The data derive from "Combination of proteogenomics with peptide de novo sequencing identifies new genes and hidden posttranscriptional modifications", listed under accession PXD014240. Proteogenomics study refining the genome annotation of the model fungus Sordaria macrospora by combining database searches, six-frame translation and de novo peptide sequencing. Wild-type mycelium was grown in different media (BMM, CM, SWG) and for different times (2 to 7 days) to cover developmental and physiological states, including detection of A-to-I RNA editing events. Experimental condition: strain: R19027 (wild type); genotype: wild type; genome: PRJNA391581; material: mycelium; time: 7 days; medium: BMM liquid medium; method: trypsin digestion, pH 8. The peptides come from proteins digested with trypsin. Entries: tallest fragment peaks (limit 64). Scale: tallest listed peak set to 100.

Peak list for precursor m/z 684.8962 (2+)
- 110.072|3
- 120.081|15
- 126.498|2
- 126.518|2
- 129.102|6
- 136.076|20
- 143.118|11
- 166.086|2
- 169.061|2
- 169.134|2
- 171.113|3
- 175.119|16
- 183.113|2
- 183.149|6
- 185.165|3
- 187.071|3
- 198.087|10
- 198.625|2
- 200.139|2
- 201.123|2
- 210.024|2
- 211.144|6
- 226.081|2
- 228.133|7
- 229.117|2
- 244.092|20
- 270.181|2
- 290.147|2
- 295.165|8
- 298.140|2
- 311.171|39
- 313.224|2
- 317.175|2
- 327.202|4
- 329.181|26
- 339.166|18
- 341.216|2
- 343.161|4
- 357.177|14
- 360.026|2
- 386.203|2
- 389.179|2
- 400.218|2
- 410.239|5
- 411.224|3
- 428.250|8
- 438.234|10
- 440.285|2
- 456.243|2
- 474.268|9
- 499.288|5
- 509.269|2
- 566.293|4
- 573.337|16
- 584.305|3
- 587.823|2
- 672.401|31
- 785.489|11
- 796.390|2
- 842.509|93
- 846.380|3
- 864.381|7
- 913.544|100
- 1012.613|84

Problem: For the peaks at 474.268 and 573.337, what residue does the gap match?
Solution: It works out to 99.069, which fits valine (V) (residue mass 99.068).

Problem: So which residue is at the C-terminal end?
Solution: R (arginine).

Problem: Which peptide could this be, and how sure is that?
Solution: {"EGGIVAGIVVALDR": 0.99}

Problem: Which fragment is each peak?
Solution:
913.544,y9
842.509,y8
1012.613,y10
672.401,y6
329.181,a4
244.092,b3
339.166,b4-H2O
175.119,y1
573.337,y5
357.177,b4
785.489,y7
143.118,GI-CO internal
438.234,b5-H2O
474.268,y4
428.250,a5
228.133,GGI internal
327.202,GGIV internal
566.293,b7-H2O
171.113,GI internal
584.305,b7
187.071,b2
169.061,b2-H2O
341.216,GIVA internal
456.243,b5
226.081,b3-H2O
201.123,LD-CO internal
270.181,GIV internal
229.117,LD internal
509.269,b6-H2O
290.147,y2
386.203,y3-NH3

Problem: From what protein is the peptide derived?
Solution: Orotate phosphoribosyltransferase (URA5, P18904), residues 153 to 166 (not unique: other genes encoding it, 1).

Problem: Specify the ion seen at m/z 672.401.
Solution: m/z 672.401 is labelled y6, which refers to the last 6 residues (VVALDR), charge 1+.

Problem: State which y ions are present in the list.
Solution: y1, y2, y4, y5, y6, y7, y8, y9 and y10.

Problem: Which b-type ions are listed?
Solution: b2, b3, b4, b5 and b7.